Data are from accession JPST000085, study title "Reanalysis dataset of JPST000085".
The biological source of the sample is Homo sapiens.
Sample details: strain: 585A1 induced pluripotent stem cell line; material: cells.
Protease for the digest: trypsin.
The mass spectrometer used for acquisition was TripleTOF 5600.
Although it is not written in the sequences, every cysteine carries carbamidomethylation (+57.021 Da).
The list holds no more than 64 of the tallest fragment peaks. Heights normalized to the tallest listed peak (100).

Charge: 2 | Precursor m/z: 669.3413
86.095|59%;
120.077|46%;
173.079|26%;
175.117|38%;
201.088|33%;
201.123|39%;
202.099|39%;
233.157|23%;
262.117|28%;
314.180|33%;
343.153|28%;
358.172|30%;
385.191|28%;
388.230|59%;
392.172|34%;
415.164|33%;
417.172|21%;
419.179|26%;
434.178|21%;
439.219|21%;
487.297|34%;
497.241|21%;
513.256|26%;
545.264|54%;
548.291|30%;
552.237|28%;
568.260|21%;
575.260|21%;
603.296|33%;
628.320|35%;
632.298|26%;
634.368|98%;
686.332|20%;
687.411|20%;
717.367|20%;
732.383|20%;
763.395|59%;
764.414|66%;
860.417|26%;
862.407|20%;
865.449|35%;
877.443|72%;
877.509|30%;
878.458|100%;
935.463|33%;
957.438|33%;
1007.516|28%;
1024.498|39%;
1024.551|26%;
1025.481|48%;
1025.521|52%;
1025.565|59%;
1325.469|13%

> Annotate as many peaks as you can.
ion	m/z
imm L/I	86.10
y1	175.12
b2	201.09
y4	388.23
y5	487.30
y6	634.37
y7	763.40
y8-NH3	860.42
y8	877.44

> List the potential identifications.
{"EALFNEFVAAAR": "confident, 99%"}

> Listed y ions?
y1, y4, y5, y6, y7 and y8.

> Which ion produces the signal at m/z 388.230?
The identity of the m/z 388.230 peak is y4: the last 4 residues (AAAR), charge 1+.

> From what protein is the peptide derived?
Transcription elongation regulator 1 (TCERG1, O14776), residues 770 to 781.

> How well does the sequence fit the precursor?
The m/z should be 669.3461 in theory, so the error is -7.1 ppm.